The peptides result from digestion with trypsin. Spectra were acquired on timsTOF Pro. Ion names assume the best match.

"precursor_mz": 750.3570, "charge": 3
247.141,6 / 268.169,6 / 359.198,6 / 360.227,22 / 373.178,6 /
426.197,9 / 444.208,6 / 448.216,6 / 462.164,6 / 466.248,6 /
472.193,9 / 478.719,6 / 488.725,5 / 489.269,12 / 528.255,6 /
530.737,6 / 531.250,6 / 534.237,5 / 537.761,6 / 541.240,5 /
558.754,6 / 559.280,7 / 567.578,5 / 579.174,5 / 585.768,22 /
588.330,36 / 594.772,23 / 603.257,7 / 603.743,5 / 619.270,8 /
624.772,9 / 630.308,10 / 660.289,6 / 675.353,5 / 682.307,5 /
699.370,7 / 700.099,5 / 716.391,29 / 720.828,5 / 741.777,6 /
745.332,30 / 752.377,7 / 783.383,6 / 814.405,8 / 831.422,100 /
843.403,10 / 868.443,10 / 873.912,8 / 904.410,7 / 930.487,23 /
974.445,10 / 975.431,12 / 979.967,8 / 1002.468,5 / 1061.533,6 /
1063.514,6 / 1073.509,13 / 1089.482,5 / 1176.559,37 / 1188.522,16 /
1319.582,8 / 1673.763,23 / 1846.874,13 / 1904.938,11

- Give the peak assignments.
  y4 360.23
y5 +E 489.27
y6 +V 588.33
y7 +Q 716.39
y8 +D 831.42
y9 +V 930.49
y10 +M 1061.53
y11 +D 1176.56
y18 1904.94
b5 444.21
b6 +S 531.25
b10 974.45
b11 +V 1073.51
b12 +D 1188.52
b12^2 594.77
b13 +M 1319.58
b13^2 660.29
y7-NH3 699.37
y8-NH3 814.41
b5-H2O 426.20
b10-H2O^2 478.72
b11-H2O^2 528.26
b12-H2O^2 585.77

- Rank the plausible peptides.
  ADGTVSKEDAVDMVDQVEGGVK
How sure: 0.99

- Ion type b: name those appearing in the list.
  b5, b6, b10, b11, b12 and b13.

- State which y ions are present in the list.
  y4, y5, y6, y7, y8, y9, y10, y11 and y18.